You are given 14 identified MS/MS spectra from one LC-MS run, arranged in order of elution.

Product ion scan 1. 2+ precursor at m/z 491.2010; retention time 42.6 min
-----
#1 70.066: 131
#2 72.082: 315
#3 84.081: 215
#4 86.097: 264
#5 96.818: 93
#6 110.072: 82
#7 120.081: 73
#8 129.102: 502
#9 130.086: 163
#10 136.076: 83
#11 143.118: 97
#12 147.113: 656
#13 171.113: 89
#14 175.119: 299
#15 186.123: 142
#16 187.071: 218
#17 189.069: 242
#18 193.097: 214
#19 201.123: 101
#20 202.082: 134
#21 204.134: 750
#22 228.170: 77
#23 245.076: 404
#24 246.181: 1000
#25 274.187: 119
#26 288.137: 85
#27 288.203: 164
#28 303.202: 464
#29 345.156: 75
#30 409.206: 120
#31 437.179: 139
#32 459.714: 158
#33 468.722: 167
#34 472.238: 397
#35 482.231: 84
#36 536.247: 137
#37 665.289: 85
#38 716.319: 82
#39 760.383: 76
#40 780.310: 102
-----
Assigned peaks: 72.082 imm. V, 175.119 y1, 437.179 y3, 536.247 y4, 202.082 b2, 780.310 y6, 665.289 y5, 716.319 y6-CH4SO
Assignment: SNDEVM[+15.9949]DR, probability 90%

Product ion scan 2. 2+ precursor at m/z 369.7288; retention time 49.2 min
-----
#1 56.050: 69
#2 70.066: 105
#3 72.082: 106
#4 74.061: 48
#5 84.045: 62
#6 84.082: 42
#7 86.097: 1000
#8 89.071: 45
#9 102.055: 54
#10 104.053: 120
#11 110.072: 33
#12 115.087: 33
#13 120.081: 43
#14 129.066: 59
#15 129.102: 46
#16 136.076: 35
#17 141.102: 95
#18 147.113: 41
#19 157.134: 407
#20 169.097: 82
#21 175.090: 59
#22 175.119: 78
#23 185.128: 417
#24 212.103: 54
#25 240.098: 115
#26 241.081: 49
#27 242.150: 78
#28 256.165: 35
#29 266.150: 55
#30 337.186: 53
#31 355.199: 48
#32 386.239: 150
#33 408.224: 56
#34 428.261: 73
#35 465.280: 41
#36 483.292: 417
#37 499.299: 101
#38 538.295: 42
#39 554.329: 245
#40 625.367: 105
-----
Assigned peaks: 86.097 imm. L/I, 185.128 b2, 483.292 y5, 157.134 a2, 554.329 y6, 386.239 y4, 625.367 y7, 70.066 imm. P, 141.102 int(AP-CO), 169.097 int(AP), 242.150 y5++, 266.150 int(APP), 337.186 int(AAPP), 129.102 y1-H2O, 84.082 imm. K-NH3, 147.113 y1, 256.165 b3
Assignment: LAAPPAAK, probability 99%

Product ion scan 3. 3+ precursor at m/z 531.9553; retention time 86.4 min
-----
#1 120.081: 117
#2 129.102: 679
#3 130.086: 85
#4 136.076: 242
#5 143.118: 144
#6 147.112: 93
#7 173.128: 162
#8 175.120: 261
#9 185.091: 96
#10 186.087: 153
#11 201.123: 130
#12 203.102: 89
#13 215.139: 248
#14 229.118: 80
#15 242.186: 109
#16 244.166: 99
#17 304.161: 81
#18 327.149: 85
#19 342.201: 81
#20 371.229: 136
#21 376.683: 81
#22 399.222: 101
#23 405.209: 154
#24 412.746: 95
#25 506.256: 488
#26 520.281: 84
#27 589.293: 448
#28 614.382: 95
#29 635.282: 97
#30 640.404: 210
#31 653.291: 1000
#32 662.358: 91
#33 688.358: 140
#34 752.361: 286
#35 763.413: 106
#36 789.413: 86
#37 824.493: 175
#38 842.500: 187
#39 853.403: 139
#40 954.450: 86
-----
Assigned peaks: 653.291 y5, 506.256 y4, 589.293 y5-CH4SO, 752.361 y6, 175.120 y1, 640.404 b6, 842.500 b8, 824.493 b8-H2O, 173.128 int(VT-CO), 405.209 y3, 688.358 y6-CH4SO, 853.403 y7, 371.229 b3, 201.123 int(VT), 242.186 b2, 399.222 int(EIGV), 635.282 y5-H2O, 185.091 int(TT-H2O), 412.746 b8-H2O++, 203.102 int(TT), 954.450 y8, 789.413 y7-CH4SO, 327.149 y5++, 376.683 y6++, 304.161 y2
Assignment: LKEIGVTTVM[+15.9949]TTER, probability 98%

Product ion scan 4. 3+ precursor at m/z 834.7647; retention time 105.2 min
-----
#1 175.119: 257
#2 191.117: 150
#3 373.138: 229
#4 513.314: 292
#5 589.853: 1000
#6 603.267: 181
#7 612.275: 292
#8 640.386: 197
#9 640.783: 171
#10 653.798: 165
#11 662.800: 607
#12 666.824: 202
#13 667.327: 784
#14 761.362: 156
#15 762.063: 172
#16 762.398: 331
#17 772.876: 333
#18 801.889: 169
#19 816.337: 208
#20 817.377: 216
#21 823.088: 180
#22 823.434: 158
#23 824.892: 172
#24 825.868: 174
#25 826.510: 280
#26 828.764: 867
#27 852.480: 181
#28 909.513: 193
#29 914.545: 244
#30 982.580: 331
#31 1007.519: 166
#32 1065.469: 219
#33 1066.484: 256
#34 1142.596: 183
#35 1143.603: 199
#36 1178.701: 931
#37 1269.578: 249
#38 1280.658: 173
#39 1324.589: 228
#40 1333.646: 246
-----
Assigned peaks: 589.853 y11++, 1178.701 y11, 828.764 precursor-H2O+++, 662.800 b13++, 982.580 y9, 762.398 y22+++ isotope, 612.275 b12++, 513.314 y4, 175.119 y1, 1324.589 b13, 640.386 y12++, 1142.596 y22++, 603.267 b12-H2O++, 762.063 y22+++, 653.798 b13-H2O++, 191.117 a2
Assignment: AFGSADHIDATHTPVGVGQKPQLR, probability 90%

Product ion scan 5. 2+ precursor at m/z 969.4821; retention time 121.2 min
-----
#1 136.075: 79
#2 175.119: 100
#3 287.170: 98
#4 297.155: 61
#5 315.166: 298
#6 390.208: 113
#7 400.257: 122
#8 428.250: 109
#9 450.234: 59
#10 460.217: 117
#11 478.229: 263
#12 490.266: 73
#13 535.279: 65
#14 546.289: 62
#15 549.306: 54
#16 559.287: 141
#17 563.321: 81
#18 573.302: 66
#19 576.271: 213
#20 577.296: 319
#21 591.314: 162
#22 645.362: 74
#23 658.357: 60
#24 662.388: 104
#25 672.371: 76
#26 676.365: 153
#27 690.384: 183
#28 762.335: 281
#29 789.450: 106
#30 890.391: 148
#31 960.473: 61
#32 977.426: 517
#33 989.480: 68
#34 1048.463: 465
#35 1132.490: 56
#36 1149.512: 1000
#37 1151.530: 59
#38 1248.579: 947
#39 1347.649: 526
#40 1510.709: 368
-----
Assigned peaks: 1149.512 y11, 1248.579 y12, 1347.649 y13, 977.426 y9, 1048.463 y10, 1510.709 y14, 315.166 b4, 762.335 y7, 576.271 y5, 690.384 b7, 591.314 b6, 890.391 y8, 400.257 a5, 390.208 y3, 428.250 b5, 789.450 b8, 662.388 a7, 175.119 y1, 287.170 a4, 563.321 a6, 136.075 imm. Y, 672.371 b7-H2O, 573.302 b6-H2O, 960.473 precursor-H2O++, 297.155 b4-H2O, 1132.490 y11-NH3
Assignment: ISGGLYVVTASQGEGESQR, probability 99%

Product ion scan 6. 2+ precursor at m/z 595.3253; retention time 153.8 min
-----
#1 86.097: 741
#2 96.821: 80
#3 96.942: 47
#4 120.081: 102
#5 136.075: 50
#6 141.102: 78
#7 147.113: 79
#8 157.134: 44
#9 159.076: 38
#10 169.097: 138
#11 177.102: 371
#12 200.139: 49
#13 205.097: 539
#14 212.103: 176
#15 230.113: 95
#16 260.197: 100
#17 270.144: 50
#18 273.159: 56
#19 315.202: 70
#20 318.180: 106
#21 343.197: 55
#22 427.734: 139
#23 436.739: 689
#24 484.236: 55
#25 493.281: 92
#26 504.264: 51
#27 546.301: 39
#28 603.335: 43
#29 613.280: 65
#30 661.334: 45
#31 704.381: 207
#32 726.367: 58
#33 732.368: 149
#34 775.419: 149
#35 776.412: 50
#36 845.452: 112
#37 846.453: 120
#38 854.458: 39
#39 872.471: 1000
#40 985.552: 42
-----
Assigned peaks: 872.471 y8, 86.097 imm. L/I, 436.739 y8++, 205.097 b2, 177.102 a2, 704.381 y6, 775.419 y7, 427.734 y8-H2O++, 169.097 int(PA), 318.180 b3, 120.081 imm. F, 260.197 y2, 493.281 y9++, 147.113 y1, 141.102 int(PA-CO), 613.280 int(PATVDE), 484.236 int(PATVD), 504.264 y4, 270.144 int(PAT), 603.335 y5, 985.552 y9, 854.458 y8-H2O
Assignment: GFLPATVDELK, probability 99%
Probable second peptide in the scan: ASALLADWAAAK, charge 2, m/z 594.32; its peaks: 159.076 b2, 230.113 b3, 343.197 b4, 546.301 y5, 661.334 y6, 732.368 y7, 845.452 y8

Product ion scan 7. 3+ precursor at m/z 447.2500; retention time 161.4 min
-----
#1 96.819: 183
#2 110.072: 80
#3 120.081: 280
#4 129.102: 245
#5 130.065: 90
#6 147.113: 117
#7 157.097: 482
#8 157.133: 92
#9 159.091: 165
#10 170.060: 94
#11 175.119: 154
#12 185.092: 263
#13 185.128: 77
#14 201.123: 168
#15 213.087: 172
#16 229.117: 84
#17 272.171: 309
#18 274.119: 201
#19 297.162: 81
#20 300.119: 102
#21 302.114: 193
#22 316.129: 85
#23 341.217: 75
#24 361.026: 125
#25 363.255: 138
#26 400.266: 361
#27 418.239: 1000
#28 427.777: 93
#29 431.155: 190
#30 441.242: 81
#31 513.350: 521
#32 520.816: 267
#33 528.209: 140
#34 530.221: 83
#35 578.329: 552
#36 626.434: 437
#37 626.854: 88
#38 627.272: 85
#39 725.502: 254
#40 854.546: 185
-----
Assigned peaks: 418.239 y10+++, 578.329 y9++, 513.350 y4, 157.097 a2, 626.434 y5, 400.266 y3, 272.171 y2, 520.816 y8++, 185.092 b2, 725.502 y6, 274.119 int(DW-CO), 302.114 int(DW), 431.155 int(DWE), 854.546 y7, 213.087 int(PD), 201.123 int(EV-CO), 159.091 imm. W, 175.119 y1, 528.209 int(PDWE), 363.255 y6++, 300.119 b3, 427.777 y7++, 626.854 y10++, 316.129 int(WE), 229.117 int(EV), 530.221 int(DWEV), 441.242 precursor-H2O+++
Assignment: SPDWEVLIKPR, probability 99%

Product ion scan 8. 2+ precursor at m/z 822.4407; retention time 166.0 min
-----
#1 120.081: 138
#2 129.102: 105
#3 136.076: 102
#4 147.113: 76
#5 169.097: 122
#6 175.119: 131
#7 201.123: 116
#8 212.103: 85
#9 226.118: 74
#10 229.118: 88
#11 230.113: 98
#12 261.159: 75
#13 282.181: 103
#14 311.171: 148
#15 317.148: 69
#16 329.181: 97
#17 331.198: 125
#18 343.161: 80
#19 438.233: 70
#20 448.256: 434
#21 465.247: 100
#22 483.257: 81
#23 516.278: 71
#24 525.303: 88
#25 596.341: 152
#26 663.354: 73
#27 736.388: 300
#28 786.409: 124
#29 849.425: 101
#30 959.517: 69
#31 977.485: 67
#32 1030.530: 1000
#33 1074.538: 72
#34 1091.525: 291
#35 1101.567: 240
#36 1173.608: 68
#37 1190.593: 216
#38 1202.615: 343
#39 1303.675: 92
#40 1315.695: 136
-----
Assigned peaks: 1030.530 y10, 1202.615 y12, 1101.567 y11, 596.341 b7-H2O, 311.171 b4-H2O, 120.081 imm. F, 1315.695 y13, 175.119 y1, 786.409 y8, 169.097 int(AP), 201.123 int(TV), 230.113 b3, 329.181 b4, 525.303 b6-H2O, 212.103 b3-H2O
Assignment: GATVLTAPFPLGAEGSR, probability 90%
Probable second peptide in the scan: SSPALVNQWFANPSK, charge 2, m/z 823.42; its peaks: 147.113 y1, 331.198 y3, 343.161 b4, 516.278 y5, 849.425 y7, 977.485 y8, 1091.525 y9, 1190.593 y10, 1303.675 y11

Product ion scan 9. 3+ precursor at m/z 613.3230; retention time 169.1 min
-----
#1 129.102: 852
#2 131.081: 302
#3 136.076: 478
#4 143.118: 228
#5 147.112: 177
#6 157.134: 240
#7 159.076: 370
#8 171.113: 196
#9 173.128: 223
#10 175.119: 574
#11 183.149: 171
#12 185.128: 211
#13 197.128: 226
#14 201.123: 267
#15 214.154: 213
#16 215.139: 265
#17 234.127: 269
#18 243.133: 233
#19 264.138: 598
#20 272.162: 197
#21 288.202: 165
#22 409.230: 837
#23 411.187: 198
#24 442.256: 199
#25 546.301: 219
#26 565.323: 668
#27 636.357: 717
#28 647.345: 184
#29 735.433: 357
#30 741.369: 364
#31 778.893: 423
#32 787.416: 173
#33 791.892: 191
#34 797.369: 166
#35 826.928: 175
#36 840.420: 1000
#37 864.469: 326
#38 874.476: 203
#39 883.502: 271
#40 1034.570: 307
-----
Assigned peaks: 409.230 y3, 636.357 y6, 565.323 y5, 175.119 y1, 159.076 b2, 735.433 y7, 864.469 y8, 1034.570 y10, 131.081 a2, 272.162 b3
Assignment: SALENAAFGLEVAGVPHR, probability 99%

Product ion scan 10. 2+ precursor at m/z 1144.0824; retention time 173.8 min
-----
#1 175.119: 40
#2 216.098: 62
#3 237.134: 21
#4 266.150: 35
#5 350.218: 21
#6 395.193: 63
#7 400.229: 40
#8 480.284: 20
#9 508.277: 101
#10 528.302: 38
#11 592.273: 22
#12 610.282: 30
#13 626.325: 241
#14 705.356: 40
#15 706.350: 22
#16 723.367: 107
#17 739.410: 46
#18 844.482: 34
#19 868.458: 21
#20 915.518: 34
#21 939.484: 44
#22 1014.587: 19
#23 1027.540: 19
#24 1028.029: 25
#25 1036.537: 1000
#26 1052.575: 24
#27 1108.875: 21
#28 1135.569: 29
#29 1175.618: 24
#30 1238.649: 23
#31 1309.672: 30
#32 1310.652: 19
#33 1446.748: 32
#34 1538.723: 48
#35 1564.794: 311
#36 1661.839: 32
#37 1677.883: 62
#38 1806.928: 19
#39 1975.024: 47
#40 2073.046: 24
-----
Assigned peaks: 1036.537 y20++, 1564.794 y15, 626.325 y6, 723.367 b7, 508.277 int(PPAEL), 395.193 int(PPAE), 216.098 b2, 1677.883 y16, 1975.024 y19, 739.410 y7, 939.484 y9, 400.229 y4, 705.356 b7-H2O, 175.119 y1, 266.150 int(PPA), 1661.839 b16, 610.282 b6, 1309.672 y12, 1135.569 precursor-NH3++, 1028.029 y20-NH3++, 1052.575 y10, 592.273 b6-H2O, 868.458 y8, 1806.928 y17, 1027.540 y20-H2O++
Assignment: SQPPAELPSAQELAEIPEGPAR, probability 99%

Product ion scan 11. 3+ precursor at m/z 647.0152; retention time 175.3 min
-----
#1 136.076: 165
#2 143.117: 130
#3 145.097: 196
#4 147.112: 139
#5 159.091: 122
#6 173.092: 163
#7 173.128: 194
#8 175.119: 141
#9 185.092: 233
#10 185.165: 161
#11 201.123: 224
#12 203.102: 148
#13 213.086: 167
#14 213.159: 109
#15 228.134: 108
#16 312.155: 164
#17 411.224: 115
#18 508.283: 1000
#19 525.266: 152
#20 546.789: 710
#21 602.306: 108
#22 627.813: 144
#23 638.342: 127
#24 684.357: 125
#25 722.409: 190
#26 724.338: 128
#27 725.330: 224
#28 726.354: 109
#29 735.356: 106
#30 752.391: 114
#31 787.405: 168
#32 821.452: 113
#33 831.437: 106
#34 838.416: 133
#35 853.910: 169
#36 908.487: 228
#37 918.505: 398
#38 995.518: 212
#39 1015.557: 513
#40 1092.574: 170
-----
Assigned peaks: 508.283 y10++, 1015.557 y10, 918.505 y9, 201.123 y4-NH3++, 145.097 a2, 312.155 int(PDV), 173.092 b2, 525.266 int(PDVVN), 147.112 y1, 411.224 int(PDVV), 821.452 y8
Assignment: TAPDVVNLNPPFAANLASK, probability 90%

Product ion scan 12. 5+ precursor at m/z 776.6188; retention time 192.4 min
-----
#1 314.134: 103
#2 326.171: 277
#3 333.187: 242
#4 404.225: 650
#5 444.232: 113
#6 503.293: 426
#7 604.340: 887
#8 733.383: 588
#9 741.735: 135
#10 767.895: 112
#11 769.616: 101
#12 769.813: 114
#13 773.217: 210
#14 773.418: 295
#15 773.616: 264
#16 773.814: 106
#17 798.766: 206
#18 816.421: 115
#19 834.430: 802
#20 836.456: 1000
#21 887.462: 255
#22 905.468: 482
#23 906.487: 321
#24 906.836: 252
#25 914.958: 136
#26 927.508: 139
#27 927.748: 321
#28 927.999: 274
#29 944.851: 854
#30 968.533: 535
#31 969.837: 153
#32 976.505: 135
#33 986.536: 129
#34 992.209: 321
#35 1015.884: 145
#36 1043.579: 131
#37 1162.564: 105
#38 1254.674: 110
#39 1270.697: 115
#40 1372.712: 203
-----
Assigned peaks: 836.456 b24+++, 604.340 y6, 944.851 b27+++, 834.430 y8, 404.225 y4, 733.383 y7, 968.533 b28+++, 905.468 y9, 503.293 y5, 992.209 b29+++, 773.418 precursor-NH3^5 isotope, 326.171 int(DLP), 773.616 precursor-NH3^5 2nd isotope, 887.462 y9-H2O, 333.187 y3, 773.217 precursor-NH3^5, 798.766 b23+++, 1372.712 y14, 1015.884 b30+++, 976.505 y10, 986.536 b19++, 816.421 y8-H2O, 444.232 y9-H2O++, 773.814 precursor-NH3^5 3rd isotope, 1162.564 y12
Assignment: ATTSDLHVVETRPLVAPALLHGDLPIDAAATETVASAR, probability 90%

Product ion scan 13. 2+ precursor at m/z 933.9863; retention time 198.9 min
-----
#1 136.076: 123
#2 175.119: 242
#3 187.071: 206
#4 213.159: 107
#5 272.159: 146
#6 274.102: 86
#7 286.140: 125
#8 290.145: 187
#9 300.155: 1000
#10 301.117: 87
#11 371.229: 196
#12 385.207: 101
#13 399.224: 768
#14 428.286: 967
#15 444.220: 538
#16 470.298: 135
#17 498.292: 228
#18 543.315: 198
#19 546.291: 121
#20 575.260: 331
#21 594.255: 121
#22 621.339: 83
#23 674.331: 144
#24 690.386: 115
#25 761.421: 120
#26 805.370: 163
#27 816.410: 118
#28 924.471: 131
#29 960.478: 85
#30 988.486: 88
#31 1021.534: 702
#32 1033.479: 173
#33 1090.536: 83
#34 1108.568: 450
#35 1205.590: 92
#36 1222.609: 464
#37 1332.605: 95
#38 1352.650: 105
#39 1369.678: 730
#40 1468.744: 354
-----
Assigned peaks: 300.155 b3, 428.286 y4, 399.224 b4, 1369.678 y12, 1021.534 y9, 1222.609 y11, 1108.568 y10, 1468.744 y13, 498.292 b5, 187.071 b2, 543.315 y5, 371.229 a4, 272.159 a3, 470.298 a5, 136.076 imm. Y, 594.255 int(PYAFD), 761.421 y7, 690.386 y6, 213.159 int(IV), 1352.650 y12-NH3, 1205.590 y11-NH3
Assignment: GEIVVFNSPYAFDPALK, probability 99%

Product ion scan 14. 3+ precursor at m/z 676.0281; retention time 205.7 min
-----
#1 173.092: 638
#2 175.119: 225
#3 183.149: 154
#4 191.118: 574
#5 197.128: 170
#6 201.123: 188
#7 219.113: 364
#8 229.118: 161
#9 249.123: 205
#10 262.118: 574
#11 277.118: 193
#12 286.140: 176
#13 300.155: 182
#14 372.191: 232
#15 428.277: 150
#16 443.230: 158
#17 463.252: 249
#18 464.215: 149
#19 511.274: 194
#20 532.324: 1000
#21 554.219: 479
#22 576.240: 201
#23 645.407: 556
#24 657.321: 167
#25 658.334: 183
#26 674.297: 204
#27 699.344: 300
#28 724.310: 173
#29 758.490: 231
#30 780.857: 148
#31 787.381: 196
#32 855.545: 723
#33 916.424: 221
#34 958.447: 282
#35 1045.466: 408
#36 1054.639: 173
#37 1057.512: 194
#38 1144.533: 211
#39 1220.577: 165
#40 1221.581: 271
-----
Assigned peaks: 532.324 y4, 855.545 y7, 645.407 y5, 758.490 y6, 175.119 y1, 249.123 a2, 576.240 b5, 277.118 b2, 286.140 int(VAD), 428.277 y7++
Assignment: FENGQPVVADNPIIPFIR, probability 90%

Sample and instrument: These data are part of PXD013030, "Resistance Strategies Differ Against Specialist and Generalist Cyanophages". Experimental condition: organism: Synechococcus; treatment: cyanophage infection. Cleaved with trypsin. The spectra come from Q Exactive, and fragmentation was by HCD.